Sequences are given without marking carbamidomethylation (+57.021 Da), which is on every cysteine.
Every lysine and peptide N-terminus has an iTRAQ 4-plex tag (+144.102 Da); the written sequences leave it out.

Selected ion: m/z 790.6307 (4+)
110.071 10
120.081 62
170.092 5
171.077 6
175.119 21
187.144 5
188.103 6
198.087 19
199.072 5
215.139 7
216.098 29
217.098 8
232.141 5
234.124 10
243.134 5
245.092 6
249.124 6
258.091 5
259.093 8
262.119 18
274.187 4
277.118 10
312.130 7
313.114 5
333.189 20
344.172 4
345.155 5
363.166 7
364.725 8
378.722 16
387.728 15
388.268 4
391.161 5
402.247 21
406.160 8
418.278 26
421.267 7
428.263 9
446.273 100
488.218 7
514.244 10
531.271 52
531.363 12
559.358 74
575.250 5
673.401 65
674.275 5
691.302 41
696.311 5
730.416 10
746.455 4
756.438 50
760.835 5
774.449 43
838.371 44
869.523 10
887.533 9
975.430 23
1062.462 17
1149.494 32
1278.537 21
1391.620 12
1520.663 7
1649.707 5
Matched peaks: 175.12 (y1 +R); 274.19 (y2 +V); 531.27 (y4 +PC); 691.30 (y5 +C); 838.37 (y6 +F); 975.43 (y7 +H); 488.22 (y7²⁺); 1062.46 (y8 +S); 1149.49 (y9 +S); 575.25 (y9²⁺); 1278.54 (y10 +E); 1391.62 (y11 +L); 696.31 (y11²⁺); 1520.66 (y12 +E); 760.84 (y12²⁺); 1649.71 (y13 +E); 232.14 (b1 +S); 333.19 (b2 +T); 446.27 (b3 +L); 559.36 (b4 +I); 673.40 (b5 +N); 774.45 (b6 +T); 887.53 (b7 +L); 514.24 (y4-NH3); 674.28 (y5-NH3); 428.26 (b3-H2O); 756.44 (b6-H2O); 869.52 (b7-H2O); 418.28 (a3); 531.36 (a4); 746.46 (a6); 187.14 (internal-TL-CO); 188.10 (internal-NT-CO); 198.09 (internal-NT-H2O); 215.14 (internal-TL); 216.10 (internal-NT); 234.12 (internal-FN-CO); 243.13 (internal-EL); 249.12 (internal-FE-CO); 258.09 (internal-CP); 259.09 (internal-EE); 262.12 (internal-FN); 277.12 (internal-FE); 312.13 (internal-SSH); 345.16 (internal-FNT-H2O); 363.17 (internal-FNT); 391.16 (internal-NFE); 406.16 (internal-FEE); 110.07 (imm(H)); 120.08 (imm(F))
Call: STLINTLFNTNFEELESSHFCPCVR
Confidence: 99%
Modified residues: only the fixed ones; Theoretical neutral mass: 3158.4923 Da; Precursor error: +0.4 ppm; Bond coverage: 19 of 24; Protein match: Septin-10 (Septin10, Q8C650); Position in protein: 53-77; Protein's organism: Mus musculus; Measured neutral mass: 3158.494 Da

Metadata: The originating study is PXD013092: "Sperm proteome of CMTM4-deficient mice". Species: Mus musculus. The digestion used trypsin. Measured on Q Exactive.